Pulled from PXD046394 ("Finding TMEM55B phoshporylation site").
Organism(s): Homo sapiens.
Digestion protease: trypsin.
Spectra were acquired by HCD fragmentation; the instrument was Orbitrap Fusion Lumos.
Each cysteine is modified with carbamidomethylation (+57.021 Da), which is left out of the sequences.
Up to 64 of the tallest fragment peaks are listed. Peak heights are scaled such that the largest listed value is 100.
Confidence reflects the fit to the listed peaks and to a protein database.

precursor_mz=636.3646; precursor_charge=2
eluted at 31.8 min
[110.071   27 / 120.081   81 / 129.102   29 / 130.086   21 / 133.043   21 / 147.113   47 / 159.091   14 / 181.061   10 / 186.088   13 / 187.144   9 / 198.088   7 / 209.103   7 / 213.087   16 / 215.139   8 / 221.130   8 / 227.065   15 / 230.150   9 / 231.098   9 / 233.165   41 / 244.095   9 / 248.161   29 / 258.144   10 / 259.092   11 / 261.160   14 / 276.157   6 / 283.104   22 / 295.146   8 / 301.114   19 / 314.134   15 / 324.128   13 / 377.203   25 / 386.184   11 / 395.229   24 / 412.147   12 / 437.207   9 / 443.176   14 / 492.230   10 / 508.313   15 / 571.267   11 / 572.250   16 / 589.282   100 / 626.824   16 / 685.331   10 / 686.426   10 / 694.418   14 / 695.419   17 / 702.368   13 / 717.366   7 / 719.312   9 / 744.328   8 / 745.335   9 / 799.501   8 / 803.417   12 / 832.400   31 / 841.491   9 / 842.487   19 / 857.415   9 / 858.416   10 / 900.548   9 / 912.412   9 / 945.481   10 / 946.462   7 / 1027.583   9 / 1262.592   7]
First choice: EELTLVNNVLK
Match confidence: 90%
Runners-up: none close
Chemical formula: C56H98N14O19 | Cleavages seen: 5 of 10 | From protein: Protein PHTF2 (PHTF2, Q8N3S3) | Residues: 720-730 | Organism: Homo sapiens | Observed mass: 1270.715 Da | Order not shown by the fragments: V6-L10
Identified fragments:
147.11 y1
686.43 y6
799.50 y7
900.55 y8
259.09 b2
129.10 y1-H2O
130.09 y1-NH3
231.10 a2
Apparently also in the isolation window: LFTFHADICTLPDTEK, charge 3, m/z 636.64; its peaks: b2 261.16, y2 276.16, y3 377.20, y4 492.23, y5 589.28, y6 702.37, b6 717.37, y7 803.42, b7 832.40, b8 945.48, y11 1262.59